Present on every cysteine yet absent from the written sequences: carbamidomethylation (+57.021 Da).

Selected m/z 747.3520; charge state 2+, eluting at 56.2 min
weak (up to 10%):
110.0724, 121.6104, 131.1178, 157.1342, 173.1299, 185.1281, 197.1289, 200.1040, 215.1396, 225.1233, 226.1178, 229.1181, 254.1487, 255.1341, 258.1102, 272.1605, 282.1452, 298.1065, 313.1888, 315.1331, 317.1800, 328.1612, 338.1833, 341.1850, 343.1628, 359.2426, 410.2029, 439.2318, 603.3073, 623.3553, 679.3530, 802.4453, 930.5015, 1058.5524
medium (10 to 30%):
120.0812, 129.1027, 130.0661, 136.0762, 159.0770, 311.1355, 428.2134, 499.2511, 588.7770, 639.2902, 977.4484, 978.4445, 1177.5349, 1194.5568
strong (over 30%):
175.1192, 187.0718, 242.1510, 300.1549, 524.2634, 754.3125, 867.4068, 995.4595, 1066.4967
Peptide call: DALQAQIDDWYR
Probability: 0.99
Mods: none
Monoisotopic mass: 1492.6947 Da
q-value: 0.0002
Precursor neutral mass: 1492.689 Da
Order not shown by the fragments: D1-A2
Fragment assignments: 175.1192 y1 +R, 338.1833 y2 +Y, 524.2634 y3 +W, 639.2902 y4 +D, 754.3125 y5 +D, 867.4068 y6 +I, 995.4595 y7 +Q, 1066.4967 y8 +A, 1194.5568 y9 +Q, 187.0718 b2 +DA, 300.1549 b3 +L, 428.2134 b4 +Q, 499.2511 b5 +A, 977.4484 y7-18, 1177.5349 y9-17, 588.7770 y9-18^2, 282.1452 b3-18, 410.2029 b4-18, 159.0770 a2, 272.1605 a3, 157.1342 internal AL-28, 185.1281 internal AL, 200.1040 internal QA, 229.1181 internal ID, 242.1510 internal LQ, 313.1888 internal ALQ, 328.1612 internal QAQ, 136.0762 Y immonium

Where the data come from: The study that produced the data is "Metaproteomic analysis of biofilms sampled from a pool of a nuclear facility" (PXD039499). Sample details: organism: biofilm bacterial community (Sphingomonas, Caulobacter, Acidovorax); material: biofilm scraped from pool wall; setting: storage pool for radioactive materials in a nuclear facility. Digestion of the proteins employed trypsin. Spectra were acquired on Q Exactive HF.